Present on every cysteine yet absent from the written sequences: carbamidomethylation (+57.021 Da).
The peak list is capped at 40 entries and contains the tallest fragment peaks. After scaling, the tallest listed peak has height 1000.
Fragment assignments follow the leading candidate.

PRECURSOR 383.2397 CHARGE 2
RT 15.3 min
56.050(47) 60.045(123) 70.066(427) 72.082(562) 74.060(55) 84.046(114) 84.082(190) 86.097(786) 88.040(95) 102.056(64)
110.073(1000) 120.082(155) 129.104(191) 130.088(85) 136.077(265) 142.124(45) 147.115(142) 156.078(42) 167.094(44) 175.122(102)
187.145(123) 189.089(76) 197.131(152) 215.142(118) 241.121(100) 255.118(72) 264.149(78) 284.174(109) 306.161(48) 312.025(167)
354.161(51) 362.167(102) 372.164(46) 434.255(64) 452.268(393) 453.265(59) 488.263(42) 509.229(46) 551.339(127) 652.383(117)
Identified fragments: 147.115 = y1 +K, 284.174 = y2 +H, 452.268 = y4 +PA, 551.339 = y5 +V, 652.383 = y6 +T, 215.142 = b2 +LT, 129.104 = y1-H2O, 130.088 = y1-NH3, 434.255 = y4-H2O, 197.131 = b2-H2O, 187.145 = a2, 306.161 = int(PAH), 70.066 = immonium P, 72.082 = immonium V, 74.060 = immonium T, 84.082 = immonium K-NH3, 86.097 = immonium L/I, 110.073 = immonium H
Best match: LTVPAHK, probability 0.99
Modified residues: none | Chemical formula: C35H60N10O9 | Calculated monoisotopic mass: 764.4545 Da | Explained intensity: 71% | Cleavages seen: 5 of 6 | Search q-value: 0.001 | Taxon: Homo sapiens | Measured neutral mass: 764.465 Da | Termini: one end was not made by the enzyme

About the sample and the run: Sample species: Homo sapiens. Sample conditions: strain: HK-2; material: cells. The proteins underwent trypsin digestion. For these measurements the instrument was Q Exactive and fragmentation was done by HCD.